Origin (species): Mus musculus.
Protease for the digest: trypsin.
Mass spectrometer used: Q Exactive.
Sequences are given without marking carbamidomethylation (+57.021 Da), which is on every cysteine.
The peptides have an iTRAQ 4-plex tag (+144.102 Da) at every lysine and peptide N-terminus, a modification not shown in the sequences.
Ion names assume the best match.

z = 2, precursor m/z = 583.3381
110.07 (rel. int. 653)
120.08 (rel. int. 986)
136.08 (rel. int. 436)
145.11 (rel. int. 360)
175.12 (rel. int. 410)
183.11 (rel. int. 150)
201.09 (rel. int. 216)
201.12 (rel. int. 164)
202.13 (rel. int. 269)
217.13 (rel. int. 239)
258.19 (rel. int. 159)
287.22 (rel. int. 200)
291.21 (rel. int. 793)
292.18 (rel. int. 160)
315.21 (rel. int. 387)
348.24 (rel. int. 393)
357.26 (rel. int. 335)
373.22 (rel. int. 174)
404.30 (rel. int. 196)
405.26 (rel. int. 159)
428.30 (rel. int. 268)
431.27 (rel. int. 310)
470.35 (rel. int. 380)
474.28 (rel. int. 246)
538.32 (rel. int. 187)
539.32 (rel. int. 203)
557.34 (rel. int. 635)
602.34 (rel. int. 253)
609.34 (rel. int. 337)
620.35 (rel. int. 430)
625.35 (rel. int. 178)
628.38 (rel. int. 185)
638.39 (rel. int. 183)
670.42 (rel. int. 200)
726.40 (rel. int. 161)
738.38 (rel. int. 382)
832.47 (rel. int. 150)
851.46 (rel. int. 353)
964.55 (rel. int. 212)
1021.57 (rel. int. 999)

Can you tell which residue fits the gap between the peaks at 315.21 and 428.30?
Delta = 113.09; match: leucine or isoleucine (L/I) (residue mass 113.08).

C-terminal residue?
Arginine [R].

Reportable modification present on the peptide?
No modifications to list.

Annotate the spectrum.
[(175.12, "y1"), (609.34, "y5"), (738.38, "y6"), (851.46, "y7"), (964.55, "y8"), (202.13, "b1"), (315.21, "b2"), (428.30, "b3"), (557.34, "b4"), (670.42, "b5"), (287.22, "a2"), (120.08, "immonium F"), (145.11, "tag ion")]

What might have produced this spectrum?
GLLELFSSR (99%)

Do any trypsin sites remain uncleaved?
No site was missed.